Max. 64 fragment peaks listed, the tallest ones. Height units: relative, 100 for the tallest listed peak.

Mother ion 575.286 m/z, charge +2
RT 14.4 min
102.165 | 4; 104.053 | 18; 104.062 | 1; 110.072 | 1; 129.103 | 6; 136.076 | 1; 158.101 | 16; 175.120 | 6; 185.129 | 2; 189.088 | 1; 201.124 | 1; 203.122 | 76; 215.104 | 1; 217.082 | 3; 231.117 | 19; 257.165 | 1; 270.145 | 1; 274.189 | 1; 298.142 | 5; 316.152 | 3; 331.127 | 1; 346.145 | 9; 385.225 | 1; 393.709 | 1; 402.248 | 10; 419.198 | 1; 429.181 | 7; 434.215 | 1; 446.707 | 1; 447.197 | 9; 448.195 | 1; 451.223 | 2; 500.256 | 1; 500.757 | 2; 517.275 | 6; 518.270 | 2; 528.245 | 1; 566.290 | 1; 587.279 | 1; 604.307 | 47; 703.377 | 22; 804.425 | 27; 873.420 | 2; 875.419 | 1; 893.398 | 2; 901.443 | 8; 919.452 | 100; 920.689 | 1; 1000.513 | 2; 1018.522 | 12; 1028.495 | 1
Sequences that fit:
* MVDTVSDQVR, 99%
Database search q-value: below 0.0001 | From protein: Methyl-accepting chemotaxis protein (DVU_1975, Q72AL7) | Neutral mass: 1148.557 Da
Matched peaks:
919.452	y8
203.122	a2
604.307	y5
804.425	y7
703.377	y6
231.117	b2
104.053	M immonium
1018.522	y9
402.248	y3
447.197	b4
346.145	b3
901.443	y8-H2O
429.181	b4-H2O
517.275	y4
175.120	y1
298.142	int. VDT-H2O
316.152	int. VDT
217.082	int. DT
451.223	y8-H2O++
500.757	y9-H2O++
1000.513	y9-H2O
215.104	int. VD
274.189	y2
201.124	int. TV
331.127	int. SDQ
587.279	y5-NH3
419.198	a4
385.225	y3-NH3
257.165	y2-NH3
393.709	y7-H2O++
189.088	int. DT-CO

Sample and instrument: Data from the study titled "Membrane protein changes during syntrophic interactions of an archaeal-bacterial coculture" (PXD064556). The study covers Nitratidesulfovibrio vulgaris str. Hildenborough and Methanococcus maripaludis S2. Recorded for this sample: material: whole cells; medium: CCMA medium, anaerobic, 37 °C; time: stationary phase. Digestion was done with trypsin. Instrument used: Orbitrap Exploris 480. Fragmentation used: HCD.